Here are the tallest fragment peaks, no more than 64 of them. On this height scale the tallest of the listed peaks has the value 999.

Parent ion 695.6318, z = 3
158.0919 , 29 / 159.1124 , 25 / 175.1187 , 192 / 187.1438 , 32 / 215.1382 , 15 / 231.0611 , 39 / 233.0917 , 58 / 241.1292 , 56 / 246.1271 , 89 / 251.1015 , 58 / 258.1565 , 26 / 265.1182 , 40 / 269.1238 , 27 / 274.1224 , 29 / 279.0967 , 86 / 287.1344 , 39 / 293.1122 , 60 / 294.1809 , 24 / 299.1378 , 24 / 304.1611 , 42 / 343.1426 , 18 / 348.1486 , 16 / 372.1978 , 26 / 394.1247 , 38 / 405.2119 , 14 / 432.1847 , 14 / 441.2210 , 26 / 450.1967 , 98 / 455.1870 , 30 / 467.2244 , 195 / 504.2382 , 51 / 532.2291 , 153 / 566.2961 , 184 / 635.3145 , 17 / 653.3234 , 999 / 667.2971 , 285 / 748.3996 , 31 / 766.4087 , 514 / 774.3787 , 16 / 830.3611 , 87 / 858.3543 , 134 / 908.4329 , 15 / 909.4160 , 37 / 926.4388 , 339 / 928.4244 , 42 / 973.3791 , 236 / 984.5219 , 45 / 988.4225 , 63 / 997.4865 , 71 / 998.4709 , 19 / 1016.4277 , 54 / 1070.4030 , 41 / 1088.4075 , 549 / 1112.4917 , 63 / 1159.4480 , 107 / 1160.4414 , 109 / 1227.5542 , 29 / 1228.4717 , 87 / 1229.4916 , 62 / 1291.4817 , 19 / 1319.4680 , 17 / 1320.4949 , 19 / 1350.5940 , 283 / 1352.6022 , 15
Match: TRNC[Carbamidomethyl]YYDDAC[Carbamidomethyl]LSVYER - confident
Modified residues: carbamidomethylation on C4 and carbamidomethylation on C10
Formula: C87H129N25O31S2
Precursor error: +0.4 ppm
Matched intensity: 78%
Bond coverage: 14 of 15
Marked peaks:
175.1187 y1
304.1611 y2
467.2244 y3
566.2961 y4
653.3234 y5
766.4087 y6
926.4388 y7
997.4865 y8
1112.4917 y9
258.1565 b2
372.1978 b3
532.2291 b4
348.1486 b5²⁺
858.3543 b6
973.3791 b7
1088.4075 b8
1159.4480 b9
1319.4680 b10
158.0919 y1-NH3
287.1344 y2-NH3
450.1967 y3-NH3
635.3145 y5-H2O
748.3996 y6-H2O
908.4329 y7-H2O
909.4160 y7-NH3
241.1292 b2-NH3
1070.4030 b8-H2O
830.3611 a6
1291.4817 a10
231.0611 internal-DD
246.1271 internal-C[Carbamidomethyl]L-CO
251.1015 internal-YD-CO
265.1182 internal-YE-CO
274.1224 internal-C[Carbamidomethyl]L
279.0967 internal-YD
293.1122 internal-YE
394.1247 internal-YDD
1160.4414 b9 isotope

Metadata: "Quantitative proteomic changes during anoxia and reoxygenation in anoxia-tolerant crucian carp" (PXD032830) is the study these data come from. Tissue lysis, acetone precipitation, reduction and alkylation, trypsin digestion, ZipTip C18 cleanup; nano-LC on a 50 cm PepMap C18 column with a Q Exactive, data-dependent top-10 HCD, label-free quantification. Experimental condition: organism: Carassius carassius. The digesting enzyme was trypsin. The mass spectrometer used for acquisition was Q Exactive.